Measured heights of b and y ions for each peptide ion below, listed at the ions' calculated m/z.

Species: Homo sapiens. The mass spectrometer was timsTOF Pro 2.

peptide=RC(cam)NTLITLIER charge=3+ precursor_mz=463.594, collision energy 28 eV
304.162 | 54.4 "y2"
417.246 | 100.0 "y3"
431.182 | 42.4 "b3"
530.330 | 43.8 "y4"
532.230 | 95.6 "b4"
631.377 | 64.7 "y5"
645.314 | 39.7 "b5"
744.461 | 73.7 "y6"
857.545 | 29.9 "y7"

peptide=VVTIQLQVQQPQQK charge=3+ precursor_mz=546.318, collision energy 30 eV
300.192 | 74.7 "b3"
403.230 | 29.9 "y3"
413.276 | 43.7 "b4"
500.283 | 100.0 "y4"
541.334 | 19.7 "b5"
548.809 | 45.3 "y9^2+"
612.838 | 26.9 "y10^2+"
628.341 | 37.1 "y5"
654.419 | 27.7 "b6"
719.904 | 32.3 "y12^2+"
756.400 | 45.3 "y6"
855.468 | 44.8 "y7"
983.527 | 28.8 "y8"
1009.604 | 35.5 "b9"
1096.611 | 20.8 "y9"
1224.670 | 16.3 "y10"

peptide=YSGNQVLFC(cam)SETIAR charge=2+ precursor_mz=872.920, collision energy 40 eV
246.156 | 42.6 "y2"
251.103 | 90.1 "b2"
359.240 | 74.5 "y3"
422.167 | 58.7 "b4"
460.288 | 51.6 "y4"
550.226 | 100.0 "b5"
589.330 | 43.9 "y5"
649.294 | 52.0 "b6"
676.362 | 49.3 "y6"
762.378 | 82.5 "b7"
836.393 | 53.8 "y7"
909.446 | 95.1 "b8"
983.461 | 70.4 "y8"
1069.477 | 24.2 "b9"
1096.546 | 70.8 "y9"
1156.509 | 48.9 "b10"
1195.614 | 73.5 "y10"

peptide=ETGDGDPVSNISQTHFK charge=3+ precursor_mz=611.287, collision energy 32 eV
231.098 | 37.2 "b2"
294.181 | 31.5 "y2"
403.146 | 27.3 "b4"
431.240 | 17.9 "y3"
531.272 | 56.6 "y9^2+"
532.288 | 43.7 "y4"
575.194 | 17.9 "b6"
580.807 | 31.0 "y10^2+"
629.333 | 71.2 "y11^2+"
660.346 | 51.9 "y5"
672.247 | 60.8 "b7"
686.846 | 49.9 "y12^2+"
715.357 | 71.7 "y13^2+"
747.378 | 100.0 "y6"
771.316 | 18.6 "b8"
772.871 | 40.2 "y14^2+"
801.381 | 58.3 "y15^2+"
851.905 | 16.4 "y16^2+"
858.348 | 19.8 "b9"
860.462 | 47.9 "y7"
974.505 | 15.9 "y8"
1061.537 | 19.1 "y9"
1160.606 | 8.4 "y10"
1257.659 | 11.7 "y11"

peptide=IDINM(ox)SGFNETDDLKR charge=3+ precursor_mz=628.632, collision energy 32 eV
229.118 | 94.4 "b2"
374.203 | 56.4 "y6^2+"
416.298 | 77.2 "y3"
438.725 | 32.6 "y7^2+"
456.245 | 43.0 "b4"
495.746 | 53.7 "y8^2+"
531.325 | 43.8 "y4"
569.280 | 47.5 "y9^2+"
597.791 | 45.2 "y10^2+"
603.281 | 17.7 "b5"
641.307 | 100.0 "y11^2+"
646.352 | 24.2 "y5"
690.313 | 19.9 "b6"
714.825 | 54.5 "y12^2+"
747.400 | 66.0 "y6"
771.846 | 52.0 "y13^2+"
828.388 | 52.2 "y14^2+"
876.442 | 45.2 "y7"
885.902 | 44.4 "y15^2+"
894.403 | 19.4 "b8"
990.485 | 27.2 "y8"
1137.553 | 26.7 "y9"
1194.575 | 35.1 "y10"
1281.607 | 64.6 "y11"
1542.685 | 15.2 "y13"

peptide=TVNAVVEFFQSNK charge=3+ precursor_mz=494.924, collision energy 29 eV
348.188 | 96.3 "y3"
476.246 | 39.0 "y4"
485.272 | 100.0 "b5"
623.315 | 93.4 "y5"
713.383 | 50.7 "b7"
770.383 | 80.1 "y6"
860.451 | 83.1 "b8"
899.426 | 86.0 "y7"
998.494 | 50.0 "y8"

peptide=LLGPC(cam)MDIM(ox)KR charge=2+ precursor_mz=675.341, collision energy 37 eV
284.197 | 36.7 "b3"
450.249 | 45.1 "y3"
563.333 | 100.0 "y4"
678.360 | 89.7 "y5"
787.348 | 67.0 "b7"
1066.484 | 36.3 "y8"
1123.506 | 31.2 "y9"
1175.562 | 41.9 "b10"

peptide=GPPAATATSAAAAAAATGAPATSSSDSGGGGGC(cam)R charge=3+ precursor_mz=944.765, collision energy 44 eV
628.252 | 100.0 "y14^2+"
676.778 | 98.6 "y15^2+"
896.447 | 64.3 "b11"
909.348 | 92.1 "y10"
996.380 | 86.4 "y11"
1083.412 | 33.6 "y12"
1083.477 | 17.1 "y26^2+"
1184.460 | 60.7 "y13"
1352.550 | 67.9 "y15"

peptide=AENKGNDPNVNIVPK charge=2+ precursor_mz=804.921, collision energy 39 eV
343.234 | 61.2 "y3"
443.225 | 68.4 "b4"
500.246 | 54.0 "b5"
570.361 | 63.1 "y5"
614.289 | 81.6 "b6"
729.316 | 56.6 "b7"
880.525 | 100.0 "y8"
995.552 | 75.0 "y9"
1294.711 | 59.2 "y12"
1365.676 | 52.6 "b13"

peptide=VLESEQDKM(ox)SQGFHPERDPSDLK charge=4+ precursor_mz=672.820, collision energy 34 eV
462.256 | 15.3 "y4"
528.770 | 72.1 "y9^2+"
559.309 | 45.0 "y5"
597.299 | 60.4 "y10^2+"
646.295 | 50.4 "b11^2+"
674.336 | 45.9 "y6"
674.806 | 55.4 "b12^2+"
699.344 | 27.9 "y12^2+"
865.396 | 100.0 "b15^2+"
880.407 | 75.7 "y15^2+"
944.455 | 39.6 "y16^2+"
959.479 | 19.8 "y8"
1001.968 | 42.3 "y17^2+"
1056.532 | 56.3 "y9"
1065.997 | 60.4 "y18^2+"

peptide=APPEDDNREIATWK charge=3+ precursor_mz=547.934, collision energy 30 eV
333.192 | 38.0 "y2"
395.193 | 21.7 "b4"
434.240 | 24.1 "y3"
505.277 | 2.8 "y4"
512.720 | 46.8 "b9^2+"
566.791 | 31.7 "y9^2+"
624.304 | 19.1 "y10^2+"
625.246 | 44.4 "b6"
688.826 | 26.9 "y11^2+"
737.352 | 100.0 "y12^2+"
785.878 | 27.7 "y13^2+"
1017.548 | 18.3 "y8"

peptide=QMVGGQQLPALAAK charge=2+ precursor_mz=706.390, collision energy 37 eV
260.106 | 73.5 "b2"
289.187 | 83.0 "y3"
359.175 | 70.0 "b3"
416.196 | 65.5 "b4"
473.218 | 67.0 "b5"
570.361 | 100.0 "y6"
601.276 | 47.0 "b6"
683.445 | 59.0 "y7"
811.504 | 64.0 "y8"
842.419 | 44.0 "b8"
939.472 | 86.5 "b9"
939.562 | 42.5 "y9"
1010.509 | 71.5 "b10"
1053.605 | 40.5 "y11"
1152.674 | 41.5 "y12"